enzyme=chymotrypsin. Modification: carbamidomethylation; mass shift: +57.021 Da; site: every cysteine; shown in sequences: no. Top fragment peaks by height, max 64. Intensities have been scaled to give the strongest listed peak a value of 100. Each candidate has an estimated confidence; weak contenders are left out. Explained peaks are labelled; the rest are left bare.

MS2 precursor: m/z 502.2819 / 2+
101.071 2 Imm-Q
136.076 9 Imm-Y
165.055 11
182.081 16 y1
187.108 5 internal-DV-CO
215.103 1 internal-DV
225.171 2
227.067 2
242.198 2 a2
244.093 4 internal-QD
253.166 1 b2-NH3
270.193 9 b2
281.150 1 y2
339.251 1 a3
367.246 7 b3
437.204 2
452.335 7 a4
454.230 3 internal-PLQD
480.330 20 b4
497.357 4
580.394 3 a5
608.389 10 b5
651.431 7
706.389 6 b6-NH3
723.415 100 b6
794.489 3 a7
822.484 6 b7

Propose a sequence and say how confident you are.
RLPLQDVY
Estimated probability: 0.99

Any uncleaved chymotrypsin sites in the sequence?
The number of missed sites is 1: after L4.

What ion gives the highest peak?
The peak at m/z 723.415 is assigned to b6, which represents the first 6 residues (RLPLQD), charge 1+.

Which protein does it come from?
Elongation factor 1-alpha (eef-1A.1, P53013), residues 247 to 254.